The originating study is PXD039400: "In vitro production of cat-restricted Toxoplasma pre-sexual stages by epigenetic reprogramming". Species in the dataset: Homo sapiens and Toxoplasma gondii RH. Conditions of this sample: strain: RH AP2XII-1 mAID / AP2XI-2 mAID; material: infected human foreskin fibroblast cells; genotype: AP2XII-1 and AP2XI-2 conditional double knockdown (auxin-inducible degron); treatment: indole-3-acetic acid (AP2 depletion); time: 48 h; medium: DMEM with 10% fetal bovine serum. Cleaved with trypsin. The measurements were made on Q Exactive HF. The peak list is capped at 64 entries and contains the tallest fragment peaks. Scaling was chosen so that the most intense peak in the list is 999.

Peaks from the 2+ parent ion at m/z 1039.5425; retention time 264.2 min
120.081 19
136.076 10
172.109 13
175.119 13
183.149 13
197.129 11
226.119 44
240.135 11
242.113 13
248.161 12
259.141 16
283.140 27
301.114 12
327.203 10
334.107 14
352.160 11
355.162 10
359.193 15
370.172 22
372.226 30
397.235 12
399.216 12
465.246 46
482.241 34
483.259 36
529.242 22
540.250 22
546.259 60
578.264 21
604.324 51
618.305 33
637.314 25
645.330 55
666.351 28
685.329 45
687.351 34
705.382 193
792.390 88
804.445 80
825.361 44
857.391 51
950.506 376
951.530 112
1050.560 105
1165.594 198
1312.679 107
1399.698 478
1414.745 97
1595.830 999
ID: LSGPQPVSFDVFVTNLETK (0.99)
PTMs: none; Formula: C95H148N22O30; Calculated monoisotopic mass: 2077.0732 Da; Mass error: -1.3 ppm; Share of listed intensity explained: 67%; Backbone bonds with an ion: 9 of 18; Source protein: Uncharacterized protein (BN1205_062720, B9Q6S1); Location: 115-133; Organism: Toxoplasma gondii; Precursor neutral mass: 2077.070 Da; Order taken from the database: L1-Q5, P6-V7, D10-V11, N15-E17, T18-K19
Annotation: y2+ (248.161); y5+ (604.324); y6+ (705.382); y7+ (804.445); y8+ (951.530); y10+ (1165.594); y11+ (1312.679); y12+ (1399.698); y14+ (1595.830); b5+ (483.259); y3-H2O+ (359.193); b3-H2O+ (240.135); b5-H2O+ (465.246); PV internal (197.129); PQ internal (226.119); SGP internal (242.113); GPQ internal (283.140); SGPQ internal (370.172); PVSFD internal (546.259); Imm-F (120.081)